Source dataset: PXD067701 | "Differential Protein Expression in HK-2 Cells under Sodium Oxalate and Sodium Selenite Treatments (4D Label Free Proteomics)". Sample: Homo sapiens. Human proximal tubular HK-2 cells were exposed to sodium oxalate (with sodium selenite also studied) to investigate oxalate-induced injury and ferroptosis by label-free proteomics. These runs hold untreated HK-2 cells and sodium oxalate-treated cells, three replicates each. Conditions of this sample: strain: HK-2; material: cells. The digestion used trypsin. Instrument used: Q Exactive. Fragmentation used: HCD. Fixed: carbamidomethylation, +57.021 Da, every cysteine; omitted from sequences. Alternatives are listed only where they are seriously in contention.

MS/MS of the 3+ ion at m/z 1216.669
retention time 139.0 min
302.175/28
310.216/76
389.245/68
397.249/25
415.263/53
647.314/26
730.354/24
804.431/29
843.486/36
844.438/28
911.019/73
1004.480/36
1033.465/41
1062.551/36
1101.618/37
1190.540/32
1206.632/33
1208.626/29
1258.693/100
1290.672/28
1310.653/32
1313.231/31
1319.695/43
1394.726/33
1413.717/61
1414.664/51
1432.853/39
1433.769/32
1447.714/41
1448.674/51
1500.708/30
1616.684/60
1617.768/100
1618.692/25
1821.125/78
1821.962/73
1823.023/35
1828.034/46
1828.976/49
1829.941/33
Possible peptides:
1. LTISPDYAYGATGHPGIIPPHATLVFDVELLKLE: tentative
Observed mass: 3646.985 Da
Fragment ions:
b3-H2O	310.216
y3	389.245
b4-H2O	397.249
b4	415.263
y16^2	911.019
b14	1447.714